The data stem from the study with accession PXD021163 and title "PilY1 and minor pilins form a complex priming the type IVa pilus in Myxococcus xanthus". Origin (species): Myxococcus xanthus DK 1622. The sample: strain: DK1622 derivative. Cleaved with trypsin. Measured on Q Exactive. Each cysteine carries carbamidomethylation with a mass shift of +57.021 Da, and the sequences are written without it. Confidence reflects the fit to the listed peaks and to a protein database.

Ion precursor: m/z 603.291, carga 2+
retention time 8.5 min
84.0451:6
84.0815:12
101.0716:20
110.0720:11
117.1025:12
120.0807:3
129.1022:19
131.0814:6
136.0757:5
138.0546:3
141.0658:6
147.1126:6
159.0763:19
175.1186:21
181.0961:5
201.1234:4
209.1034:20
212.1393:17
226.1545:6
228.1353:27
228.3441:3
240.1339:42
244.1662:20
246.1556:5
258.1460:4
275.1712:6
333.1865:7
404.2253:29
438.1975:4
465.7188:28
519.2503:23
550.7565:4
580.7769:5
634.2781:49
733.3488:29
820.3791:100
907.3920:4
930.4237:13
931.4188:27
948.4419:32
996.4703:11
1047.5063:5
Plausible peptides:
1) GTVQSVDDASAR (99%)
PTMs: none; Calculated monoisotopic mass: 1204.5684 Da; Cleavages seen: 10 of 11; Protein: Isoquinoline 1-oxidoreductase, beta subunit (iorB, Q1DBH1); Residues: 241-252; Organism: Myxococcus xanthus; Neutral mass: 1204.567 Da; Order taken from the database: G1-T2
Matched peaks: immonium Q-NH3 84.0451, immonium Q 101.0716, a2 131.0814, b2-H2O 141.0658, b2 159.0763, y1 175.1186, int TV 201.1234, int VQ 228.1353, b3-H2O 240.1339, y2 246.1556, b3 258.1460, y3 333.1865, y4 404.2253, y9-H2O++ 465.7188, y5 519.2503, y6 634.2781, y7 733.3488, y8 820.3791, y9-H2O 930.4237, y9-NH3 931.4188, y9 948.4419, y10 1047.5063